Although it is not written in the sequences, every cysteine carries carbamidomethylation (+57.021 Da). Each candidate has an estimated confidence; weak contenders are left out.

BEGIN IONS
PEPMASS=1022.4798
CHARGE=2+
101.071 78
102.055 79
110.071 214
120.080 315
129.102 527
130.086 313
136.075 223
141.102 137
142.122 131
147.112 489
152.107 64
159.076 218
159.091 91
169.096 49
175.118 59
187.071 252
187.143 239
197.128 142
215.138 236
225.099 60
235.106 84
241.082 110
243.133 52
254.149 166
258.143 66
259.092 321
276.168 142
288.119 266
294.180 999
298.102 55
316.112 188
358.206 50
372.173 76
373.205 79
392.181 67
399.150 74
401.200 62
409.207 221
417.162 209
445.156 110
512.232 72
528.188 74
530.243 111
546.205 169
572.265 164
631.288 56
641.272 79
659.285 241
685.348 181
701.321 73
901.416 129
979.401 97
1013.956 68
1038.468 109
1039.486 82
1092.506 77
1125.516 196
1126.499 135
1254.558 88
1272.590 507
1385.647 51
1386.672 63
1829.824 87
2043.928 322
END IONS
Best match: ITGEEEIFSHTDLYDFK
Posterior probability: 0.99
Molecular formula: C93H134N20O32
Calculated mass: 2042.9473 Da
Precursor error: -1.1 ppm
Share of listed intensity explained: 82%
Precursor neutral mass: 2042.945 Da
Annotated peaks:
mz,ion
102.055,E immonium
110.071,H immonium
120.080,F immonium
129.102,y1-H2O
130.086,y1-NH3
136.075,Y immonium
147.112,y1
159.076,internal TG
187.071,internal GE
187.143,a2
197.128,b2-H2O
215.138,b2
225.099,internal SH
235.106,internal FS
241.082,internal EE-H2O
243.133,internal EI
254.149,b3-H2O
259.092,internal EE
276.168,y2-H2O
288.119,internal TGE
294.180,y2
298.102,internal GEE-H2O
316.112,internal GEE
372.173,internal EEI
373.205,a4
392.181,y3-NH3
401.200,b4
409.207,y3
417.162,internal TGEE
445.156,internal GEEE
512.232,b5-H2O
530.243,b5
572.265,y4
631.288,a6
641.272,b6-H2O
659.285,b6
685.348,y5
901.416,y7
1013.956,precursor-NH3++
1038.468,y8
1125.516,y9
1254.558,y10-H2O
1272.590,y10
1385.647,y11
1829.824,y15

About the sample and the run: Cleaved with trypsin. Mass spectrometer used: Q Exactive. Where isotope peaks gave a fragment's charge, it was converted to its singly charged m/z.